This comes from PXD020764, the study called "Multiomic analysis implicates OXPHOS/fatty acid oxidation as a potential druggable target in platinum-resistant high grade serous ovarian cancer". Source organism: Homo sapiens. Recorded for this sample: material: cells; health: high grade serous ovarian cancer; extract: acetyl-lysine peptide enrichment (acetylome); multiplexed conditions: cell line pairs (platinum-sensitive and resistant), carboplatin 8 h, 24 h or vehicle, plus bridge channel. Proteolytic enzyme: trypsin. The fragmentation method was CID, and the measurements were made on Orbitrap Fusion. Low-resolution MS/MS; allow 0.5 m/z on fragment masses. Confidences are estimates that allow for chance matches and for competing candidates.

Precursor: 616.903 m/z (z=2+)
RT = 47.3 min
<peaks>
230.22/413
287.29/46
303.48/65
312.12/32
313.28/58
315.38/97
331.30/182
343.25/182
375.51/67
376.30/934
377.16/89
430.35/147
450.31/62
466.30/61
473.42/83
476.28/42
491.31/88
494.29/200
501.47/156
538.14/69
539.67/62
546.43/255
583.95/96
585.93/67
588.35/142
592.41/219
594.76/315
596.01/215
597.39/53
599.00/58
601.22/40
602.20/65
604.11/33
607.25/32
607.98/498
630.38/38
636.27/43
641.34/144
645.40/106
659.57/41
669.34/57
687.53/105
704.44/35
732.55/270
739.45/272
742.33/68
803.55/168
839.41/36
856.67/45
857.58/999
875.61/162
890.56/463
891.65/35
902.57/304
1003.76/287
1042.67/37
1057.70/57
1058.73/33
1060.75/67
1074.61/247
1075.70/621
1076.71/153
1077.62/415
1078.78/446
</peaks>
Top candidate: (+229.16)-LSASVK(+42.01)K(+229.16)
ID confidence: 0.99
Bond coverage: 6 of 6
Protein match: Death-inducer obliterator 1 (DIDO1, Q9BTC0)
Precursor neutral mass: 1231.791 Da
Marked peaks: a1 at 315.38, b1 at 343.25, y1 at 376.30, y1 iso1 at 377.16, b2 at 430.35, a3 at 473.42, b3 at 501.47, y2 at 546.43, b4 at 588.35, p-H2O++ at 607.98, y3 at 645.40, a5 at 659.57, b5 at 687.53, y4 at 732.55, y5 at 803.55, b6 at 857.58, y6 at 890.56, y6 iso1 at 891.65